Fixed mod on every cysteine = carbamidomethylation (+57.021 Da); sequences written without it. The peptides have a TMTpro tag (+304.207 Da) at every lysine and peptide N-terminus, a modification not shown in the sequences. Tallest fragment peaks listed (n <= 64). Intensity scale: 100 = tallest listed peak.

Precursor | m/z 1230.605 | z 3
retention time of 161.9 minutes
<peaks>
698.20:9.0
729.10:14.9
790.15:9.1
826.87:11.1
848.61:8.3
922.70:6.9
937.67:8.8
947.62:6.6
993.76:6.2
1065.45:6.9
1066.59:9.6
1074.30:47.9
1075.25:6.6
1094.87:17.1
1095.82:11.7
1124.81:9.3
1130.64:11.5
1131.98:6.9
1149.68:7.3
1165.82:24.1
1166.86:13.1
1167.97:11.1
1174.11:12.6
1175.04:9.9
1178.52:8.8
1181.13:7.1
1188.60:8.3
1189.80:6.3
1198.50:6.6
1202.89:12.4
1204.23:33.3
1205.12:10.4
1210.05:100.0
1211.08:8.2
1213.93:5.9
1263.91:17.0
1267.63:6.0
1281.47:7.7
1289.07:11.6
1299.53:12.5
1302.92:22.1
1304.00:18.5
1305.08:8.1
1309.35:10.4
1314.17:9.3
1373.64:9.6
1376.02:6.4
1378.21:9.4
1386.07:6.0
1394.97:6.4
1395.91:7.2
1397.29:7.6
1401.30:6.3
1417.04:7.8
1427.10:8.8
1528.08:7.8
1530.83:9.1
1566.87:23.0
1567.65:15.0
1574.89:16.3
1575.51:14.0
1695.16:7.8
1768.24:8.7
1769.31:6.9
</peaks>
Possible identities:
1) EM[Oxidation]QEVETNLQEVVFDYLHATAYQNTALGR 0.90
Formula: C155[13C]7H250N40[15N]2O54S
Calculated monoisotopic mass: 3688.8004 Da
From protein: Mitochondrial-processing peptidase subunit beta (PMPCB, O75439)
Organism: Homo sapiens
Observed mass: 3688.793 Da
Order not fixed by the main ion series: E1-E4, T7-L9, Q10-D15, Y16-L17, Y22-R29
Peak annotations: 698.20 b9 2+, 790.15 y14 2+, 922.70 y8, 937.67 b5, 993.76 y9, 1066.59 b6, 1094.87 y10, 1095.82 y10 iso1, 1149.68 b7-H2O, 1165.82 y11, 1166.86 y11 iso1, 1302.92 y12, 1304.00 y12 iso1, 1376.02 b21-H2O 2+, 1394.97 b9, 1427.10 y25 2+

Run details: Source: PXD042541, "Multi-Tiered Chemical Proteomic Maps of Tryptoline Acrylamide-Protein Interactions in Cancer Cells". The sample derives from Homo sapiens. Recorded for this sample: strain: Ramos; material: cells. The peptides come from proteins digested with trypsin. Peptides were fragmented with CID. Fragment tolerance: 0.5 m/z.